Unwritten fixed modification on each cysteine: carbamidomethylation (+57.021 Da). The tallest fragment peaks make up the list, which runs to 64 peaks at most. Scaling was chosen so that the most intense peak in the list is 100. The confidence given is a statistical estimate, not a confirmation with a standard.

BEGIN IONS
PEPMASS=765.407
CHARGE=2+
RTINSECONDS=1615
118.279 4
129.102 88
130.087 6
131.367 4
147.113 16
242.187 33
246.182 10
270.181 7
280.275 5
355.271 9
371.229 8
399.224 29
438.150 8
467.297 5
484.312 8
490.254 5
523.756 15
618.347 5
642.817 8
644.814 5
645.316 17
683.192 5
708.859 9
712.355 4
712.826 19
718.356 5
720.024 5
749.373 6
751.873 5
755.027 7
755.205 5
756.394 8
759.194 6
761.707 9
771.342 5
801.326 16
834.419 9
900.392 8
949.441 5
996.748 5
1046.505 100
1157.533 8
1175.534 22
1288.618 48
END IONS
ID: IKIEPDSEKDEVK (confidence 99%)
PTMs: none
Protein match: Nucleosome-remodeling factor subunit BPTF (BPTF, Q12830)
Protein positions: 1087-1099
Protein's organism: Homo sapiens
Interpreted peaks: 1046.505 [y_9]; 129.102 [y_1-H2O]; 1288.618 [y_11]; 242.187 [b_2]; 1175.534 [y_10]; 147.113 [y_1]; 523.756 [y_9 2+]; 246.182 [y_2]; 355.271 [b_3]; 708.859 [y_12 2+]; 834.419 [y_7]; 1157.533 [y_10-H2O]; 371.229 [int KIE]; 756.394 [precursor-H2O 2+]; 484.312 [b_4]; 642.817 [b_11 2+]; 130.087 [y_1-NH3]; 644.814 [y_11 2+]; 618.347 [y_5]; 949.441 [y_8]; 490.254 [y_4]

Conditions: The material is from Homo sapiens. Experimental condition: strain: U2OS; treatment: untreated; time: 0 h; extract: His10-SUMO-2 conjugate purification (denaturing). Enzyme used for proteolysis: trypsin. The technique used to fragment the peptides was HCD.